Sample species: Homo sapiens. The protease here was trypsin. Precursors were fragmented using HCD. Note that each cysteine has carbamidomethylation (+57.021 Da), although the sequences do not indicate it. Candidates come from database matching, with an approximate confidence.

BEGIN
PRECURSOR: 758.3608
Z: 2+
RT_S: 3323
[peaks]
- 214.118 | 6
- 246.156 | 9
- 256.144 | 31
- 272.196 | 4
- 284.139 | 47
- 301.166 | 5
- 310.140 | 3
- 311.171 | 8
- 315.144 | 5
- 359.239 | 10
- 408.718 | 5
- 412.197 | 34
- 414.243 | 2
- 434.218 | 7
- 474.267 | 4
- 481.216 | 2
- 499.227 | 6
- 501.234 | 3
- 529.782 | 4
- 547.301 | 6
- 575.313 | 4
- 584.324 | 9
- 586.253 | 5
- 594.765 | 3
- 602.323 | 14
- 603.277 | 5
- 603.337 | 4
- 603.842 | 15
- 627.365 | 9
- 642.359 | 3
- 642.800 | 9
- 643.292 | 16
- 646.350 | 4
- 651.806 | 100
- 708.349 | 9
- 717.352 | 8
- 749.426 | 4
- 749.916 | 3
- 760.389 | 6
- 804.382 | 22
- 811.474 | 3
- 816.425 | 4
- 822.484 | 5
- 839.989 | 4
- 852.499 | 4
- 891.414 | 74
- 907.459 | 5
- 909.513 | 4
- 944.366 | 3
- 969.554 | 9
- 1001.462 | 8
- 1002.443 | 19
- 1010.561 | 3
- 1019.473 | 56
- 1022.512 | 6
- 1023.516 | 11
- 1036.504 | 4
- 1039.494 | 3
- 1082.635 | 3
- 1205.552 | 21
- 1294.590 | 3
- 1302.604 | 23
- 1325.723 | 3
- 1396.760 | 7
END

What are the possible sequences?
(carb)-GLPWQSSDQDIAR [99%]

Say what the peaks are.
246.156 -> y(2) | 359.239 -> y(3) | 474.267 -> y(4) | 602.323 -> y(5) | 717.352 -> y(6) | 804.382 -> y(7) | 891.414 -> y(8) | 1019.473 -> y(9) | 1205.552 -> y(10) | 603.277 -> y(10)++ | 1302.604 -> y(11) | 651.806 -> y(11)++ | 708.349 -> y(12)++ | 214.118 -> b(2) | 311.171 -> b(3) | 1001.462 -> y(9)-H2O | 1002.443 -> y(9)-NH3 | 501.234 -> y(9)-H2O++ | 594.765 -> y(10)-NH3++ | 642.800 -> y(11)-H2O++ | 643.292 -> y(11)-NH3++ | 256.144 -> int. PW-CO | 284.139 -> int. PW | 315.144 -> int. WQ | 412.197 -> int. PWQ | 499.227 -> int. PWQS

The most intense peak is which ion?
m/z 651.806 is labelled y(11)++, which refers to the last 11 residues (PWQSSDQDIAR), charge 2+.